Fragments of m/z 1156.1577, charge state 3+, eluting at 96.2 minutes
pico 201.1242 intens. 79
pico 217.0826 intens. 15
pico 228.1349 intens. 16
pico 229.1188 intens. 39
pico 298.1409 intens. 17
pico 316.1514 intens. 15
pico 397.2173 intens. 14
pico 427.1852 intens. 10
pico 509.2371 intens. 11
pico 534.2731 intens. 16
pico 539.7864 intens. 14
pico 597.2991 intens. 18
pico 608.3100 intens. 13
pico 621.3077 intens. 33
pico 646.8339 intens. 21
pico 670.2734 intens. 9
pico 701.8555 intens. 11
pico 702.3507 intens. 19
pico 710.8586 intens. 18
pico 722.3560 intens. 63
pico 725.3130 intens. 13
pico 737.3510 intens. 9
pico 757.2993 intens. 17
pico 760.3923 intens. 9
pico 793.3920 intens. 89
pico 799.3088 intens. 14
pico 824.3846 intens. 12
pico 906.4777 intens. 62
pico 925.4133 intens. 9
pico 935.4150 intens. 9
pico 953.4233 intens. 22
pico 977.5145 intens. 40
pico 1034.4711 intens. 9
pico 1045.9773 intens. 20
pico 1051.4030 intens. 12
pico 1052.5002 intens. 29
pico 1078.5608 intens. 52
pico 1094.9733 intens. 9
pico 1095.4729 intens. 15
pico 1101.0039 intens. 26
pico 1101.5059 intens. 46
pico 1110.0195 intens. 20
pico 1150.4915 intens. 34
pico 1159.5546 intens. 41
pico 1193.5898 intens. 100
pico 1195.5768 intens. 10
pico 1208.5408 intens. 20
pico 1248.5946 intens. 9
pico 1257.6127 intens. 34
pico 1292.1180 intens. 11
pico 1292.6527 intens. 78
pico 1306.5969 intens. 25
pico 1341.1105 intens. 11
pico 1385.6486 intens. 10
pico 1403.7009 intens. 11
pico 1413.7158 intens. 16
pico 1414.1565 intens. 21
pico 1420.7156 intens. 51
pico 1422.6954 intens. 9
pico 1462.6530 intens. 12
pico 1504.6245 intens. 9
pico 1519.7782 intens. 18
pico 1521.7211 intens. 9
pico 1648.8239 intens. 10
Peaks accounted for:
- 397.2173: y3 +TDR(+6)
- 534.2731: y4 +H
- 621.3077: y5 +S
- 722.3560: y6 +T
- 793.3920: y7 +A
- 906.4777: y8 +L
- 977.5145: y9 +A
- 1078.5608: y10 +T
- 539.7864: y10(2+)
- 1193.5898: y11 +D
- 597.2991: y11(2+)
- 1292.6527: y12 +V
- 646.8339: y12(2+)
- 1420.7156: y13 +Q
- 710.8586: y13(2+)
- 1519.7782: y14 +V
- 760.3923: y14(2+)
- 1648.8239: y15 +E
- 1094.9733: y19(2+)
- 1208.5408: y21(2+) +VQ
- 1306.5969: y23(2+) +PV
- 229.1188: b2 +DI
- 316.1514: b3 +S
- 1051.4030: b10
- 1403.7009: y13-17
- 701.8555: y13-18(2+)
- 702.3507: y13-17(2+)
- 1045.9773: y19-98(2+)
- 1110.0195: y20-98(2+)
- 1159.5546: y21-98(2+)
- 1257.6127: y23-98(2+)
- 1341.1105: y24-98(2+)
- 1462.6530: y27-98(2+)
- 298.1409: b3-18
- 427.1852: b4-18
- 670.2734: b7-18
- 757.2993: b8-98
- 953.4233: b10-98
- 1052.5002: b11-98
- 201.1242: a2
- 1150.4915: parent-17(3+)
- 217.0826: internal SE
- 228.1349: internal VQ
- 1095.4729: y19(2+) M+1
Ranking:
1) DISEGGES(ph)PVVQS(ph)DEEEVQVDTALATSHTDR(+6), firm, 99%
Formula: C128[13C]6H216N38O65P2; Explained intensity: 82%; Bond coverage: 18 of 30; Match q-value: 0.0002; Source protein: Dysbindin (DTNBP1, Q96EV8); Residues: 309-339; Stretches of unproven order: D1-I2, E4-S8, P9-V10, V11-Q12, S13-E16, T29-R31

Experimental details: Biological source: Homo sapiens. Sample details: strain: Jurkat (CD22BBz CAR clone) co-incubated with NALM6; material: cells; time: 15 min co-incubation; extract: phosphopeptides (TiO2 and Fe-NTA enrichment); fraction: high pH fraction 11. Protein cleavage by trypsin. Spectra were acquired by HCD fragmentation; the instrument was Q Exactive HF-X.